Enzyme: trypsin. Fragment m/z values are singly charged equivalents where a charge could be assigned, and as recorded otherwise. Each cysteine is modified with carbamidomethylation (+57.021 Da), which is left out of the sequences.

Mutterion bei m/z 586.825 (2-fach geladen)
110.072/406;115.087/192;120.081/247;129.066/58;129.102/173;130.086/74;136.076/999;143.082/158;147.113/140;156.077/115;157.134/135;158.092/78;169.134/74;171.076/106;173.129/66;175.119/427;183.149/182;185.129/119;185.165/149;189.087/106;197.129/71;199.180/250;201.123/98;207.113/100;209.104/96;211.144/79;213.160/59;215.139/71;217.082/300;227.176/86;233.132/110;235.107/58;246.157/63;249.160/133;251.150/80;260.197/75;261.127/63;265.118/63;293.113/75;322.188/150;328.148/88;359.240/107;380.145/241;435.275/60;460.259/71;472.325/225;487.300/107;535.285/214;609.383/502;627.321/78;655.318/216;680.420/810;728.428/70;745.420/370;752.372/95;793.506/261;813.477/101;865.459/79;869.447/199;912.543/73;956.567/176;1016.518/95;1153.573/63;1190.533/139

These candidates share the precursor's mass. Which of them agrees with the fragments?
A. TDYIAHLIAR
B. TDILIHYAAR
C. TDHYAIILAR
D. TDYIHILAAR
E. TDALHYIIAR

TDYIAHLIAR, option A.

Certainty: 0.99
Peaks accounted for: y1 at 175.119, y2 at 246.157, y3 at 359.240, y4 at 472.325, y5 at 609.383, y6 at 680.420, y7 at 793.506, y8 at 956.567, b2 at 217.082, b3 at 380.145, y1-NH3 at 158.092, a2 at 189.087, int(IA-CO) at 157.134, int(IA) at 185.129, int(LI-CO) at 199.180, int(AH) at 209.104, int(LI) at 227.176, int(HL) at 251.150, int(IAH) at 322.188, immonium H at 110.072, immonium Y at 136.076